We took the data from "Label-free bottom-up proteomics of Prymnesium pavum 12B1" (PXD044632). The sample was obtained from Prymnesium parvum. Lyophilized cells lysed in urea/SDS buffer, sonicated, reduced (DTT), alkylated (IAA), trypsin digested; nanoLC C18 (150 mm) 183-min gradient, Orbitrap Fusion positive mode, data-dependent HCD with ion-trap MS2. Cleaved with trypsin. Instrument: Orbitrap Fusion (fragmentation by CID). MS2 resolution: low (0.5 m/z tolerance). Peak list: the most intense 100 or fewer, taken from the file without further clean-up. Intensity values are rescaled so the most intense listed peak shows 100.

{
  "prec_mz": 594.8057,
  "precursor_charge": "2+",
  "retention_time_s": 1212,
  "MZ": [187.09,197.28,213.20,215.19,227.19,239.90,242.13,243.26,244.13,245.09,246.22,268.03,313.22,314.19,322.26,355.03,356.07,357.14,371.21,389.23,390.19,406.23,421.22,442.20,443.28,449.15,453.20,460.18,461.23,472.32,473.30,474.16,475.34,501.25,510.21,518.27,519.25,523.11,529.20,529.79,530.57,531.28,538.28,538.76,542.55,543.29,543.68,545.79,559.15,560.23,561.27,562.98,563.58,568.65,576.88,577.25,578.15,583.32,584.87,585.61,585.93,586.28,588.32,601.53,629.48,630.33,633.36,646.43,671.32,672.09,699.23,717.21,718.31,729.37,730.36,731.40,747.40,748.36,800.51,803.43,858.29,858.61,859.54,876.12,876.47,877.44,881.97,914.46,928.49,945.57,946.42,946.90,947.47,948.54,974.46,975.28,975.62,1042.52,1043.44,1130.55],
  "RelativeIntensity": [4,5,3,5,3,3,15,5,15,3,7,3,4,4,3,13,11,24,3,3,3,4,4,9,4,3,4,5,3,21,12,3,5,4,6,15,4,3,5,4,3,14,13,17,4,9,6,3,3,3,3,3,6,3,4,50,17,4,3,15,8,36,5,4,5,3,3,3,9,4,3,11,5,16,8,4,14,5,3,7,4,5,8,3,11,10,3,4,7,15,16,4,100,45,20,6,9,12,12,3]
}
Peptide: LKAENDELEK (99%)
Mods: none; Formula: C50H85N13O20; Precursor error: -5.5 ppm; Matched intensity: 38%; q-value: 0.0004; Precursor neutral mass: 1187.597 Da; Stretches of unproven order: L8-E9
Fragment matches: 242.13 b(2) | 313.22 b(3) | 371.21 y(3)-H2O | 389.23 y(3) | 442.20 b(4) | 443.28 b(4) M+1 | 501.25 y(4)-NH3 | 518.27 y(4) | 519.25 y(4) M+1 | 538.76 y(9)++ | 586.28 p-H2O++ | 633.36 y(5) | 671.32 b(6) | 729.37 y(6)-H2O | 747.40 y(6) | 748.36 y(6) M+1 | 800.51 b(7) | 876.47 y(7) | 947.47 y(8) | 948.54 y(8) M+1 | 1042.52 b(9)